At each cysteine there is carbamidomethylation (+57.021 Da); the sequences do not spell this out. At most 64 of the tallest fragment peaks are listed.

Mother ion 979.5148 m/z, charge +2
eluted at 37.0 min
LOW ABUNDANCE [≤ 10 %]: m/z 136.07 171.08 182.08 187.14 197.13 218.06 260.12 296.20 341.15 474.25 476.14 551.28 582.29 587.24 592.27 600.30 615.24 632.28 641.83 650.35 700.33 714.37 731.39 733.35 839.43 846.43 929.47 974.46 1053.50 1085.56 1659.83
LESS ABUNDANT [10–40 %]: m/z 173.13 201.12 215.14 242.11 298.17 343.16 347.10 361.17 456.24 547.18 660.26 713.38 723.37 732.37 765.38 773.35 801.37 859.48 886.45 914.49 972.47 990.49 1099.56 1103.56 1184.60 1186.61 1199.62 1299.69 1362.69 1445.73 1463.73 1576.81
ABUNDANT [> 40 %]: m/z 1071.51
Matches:
1. STATISGLKPGADYTITVY - 99%
Modified residues: none
Elemental formula: C88H140N20O30
Matched intensity: 32%
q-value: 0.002
Order taken from the database: S1-A3, S6-L8, P10-D13
Assignments:
182.08	y1 +Y
260.12	b3 +STA
361.17	b4 +T
474.25	b5 +I
731.39	b8 +SGL
859.48	b9 +K
1199.62	b13
1362.69	b14 +Y
1463.73	b15 +T
732.37	b15(2+)
1576.81	b16 +I
839.43	b17(2+) +T
171.08	b2-H2O
242.11	b3-H2O
343.16	b4-H2O
456.24	b5-H2O
600.30	b7-H2O
713.38	b8-H2O
1445.73	b15-H2O
723.37	b15-H2O(2+)
1659.83	b17-H2O
341.15	internal PGAD
136.07	imm Y

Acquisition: The biological source of the sample is Canis lupus lupus. The digest was prepared with trypsin. MS instrument: Q Exactive.